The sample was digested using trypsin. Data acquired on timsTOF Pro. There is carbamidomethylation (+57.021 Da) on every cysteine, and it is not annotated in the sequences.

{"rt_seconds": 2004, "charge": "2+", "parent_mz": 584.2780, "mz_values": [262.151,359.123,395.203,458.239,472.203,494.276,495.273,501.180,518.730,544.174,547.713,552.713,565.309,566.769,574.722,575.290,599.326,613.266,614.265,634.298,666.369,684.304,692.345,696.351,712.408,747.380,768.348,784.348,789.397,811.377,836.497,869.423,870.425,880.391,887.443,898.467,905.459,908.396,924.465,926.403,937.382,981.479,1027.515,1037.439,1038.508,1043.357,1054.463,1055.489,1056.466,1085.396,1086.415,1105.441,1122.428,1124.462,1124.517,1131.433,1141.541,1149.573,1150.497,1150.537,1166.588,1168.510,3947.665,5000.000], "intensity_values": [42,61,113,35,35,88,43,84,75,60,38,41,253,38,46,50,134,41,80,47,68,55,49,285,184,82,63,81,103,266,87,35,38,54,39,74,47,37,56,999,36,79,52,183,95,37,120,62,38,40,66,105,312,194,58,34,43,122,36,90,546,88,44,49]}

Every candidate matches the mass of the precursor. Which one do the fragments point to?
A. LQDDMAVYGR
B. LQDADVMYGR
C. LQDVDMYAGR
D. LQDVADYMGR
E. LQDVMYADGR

LQDDMAVYGR, option A.

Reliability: 0.99
Interpreted peaks: {"359.12": "int QDD", "395.20": "y3", "472.20": "b4", "494.28": "y4", "518.73": "y9-H2O^2+", "565.31": "y5", "696.35": "y6", "811.38": "y7", "908.40": "y8-H2O", "926.40": "y8", "1037.44": "y9-NH3", "1054.46": "y9"}